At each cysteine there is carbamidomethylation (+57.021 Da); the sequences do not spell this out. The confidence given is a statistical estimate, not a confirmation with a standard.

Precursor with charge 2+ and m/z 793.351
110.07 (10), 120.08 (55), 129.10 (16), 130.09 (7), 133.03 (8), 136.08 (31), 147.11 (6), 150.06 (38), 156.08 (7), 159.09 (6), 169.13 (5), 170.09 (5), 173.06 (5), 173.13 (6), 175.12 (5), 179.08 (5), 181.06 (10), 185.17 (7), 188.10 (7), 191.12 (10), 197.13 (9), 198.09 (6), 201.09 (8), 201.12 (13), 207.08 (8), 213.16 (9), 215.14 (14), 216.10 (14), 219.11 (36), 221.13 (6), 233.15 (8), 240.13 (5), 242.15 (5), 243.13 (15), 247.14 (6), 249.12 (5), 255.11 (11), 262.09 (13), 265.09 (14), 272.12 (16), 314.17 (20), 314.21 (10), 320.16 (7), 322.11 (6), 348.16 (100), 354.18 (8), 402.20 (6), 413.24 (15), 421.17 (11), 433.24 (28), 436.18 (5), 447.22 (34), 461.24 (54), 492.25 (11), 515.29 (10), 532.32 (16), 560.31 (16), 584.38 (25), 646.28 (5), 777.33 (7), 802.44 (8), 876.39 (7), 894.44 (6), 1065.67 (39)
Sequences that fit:
* NTYGLNMVNGTVGDM | 0.90
Mods: none; Elemental formula: C65H104N18O24S2; Theoretical neutral mass: 1584.6912 Da; Matched intensity: 16%; Bond coverage: 6 of 14; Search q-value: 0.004; Observed mass: 1584.687 Da; Peptide ends: one end was not made by the enzyme; Order not fixed by the main ion series: N1-T2, Y3-G4, L5-T11
Peak assignments: y1 150.06; immonium Y 136.08; y2 265.09; b2 216.10; y4 421.17; b7-NH3 777.33; a2 188.10; b8-NH3 876.39; y3 322.11; b2-H2O 198.09; b4 436.18; b6-NH3 646.28

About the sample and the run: The sample comes from Nematostella vectensis. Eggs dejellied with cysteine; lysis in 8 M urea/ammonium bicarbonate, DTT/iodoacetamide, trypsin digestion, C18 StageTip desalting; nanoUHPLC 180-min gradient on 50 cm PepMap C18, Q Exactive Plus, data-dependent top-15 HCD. Proteolysis: trypsin. Fragment m/z values are singly charged equivalents where a charge could be assigned, and as recorded otherwise.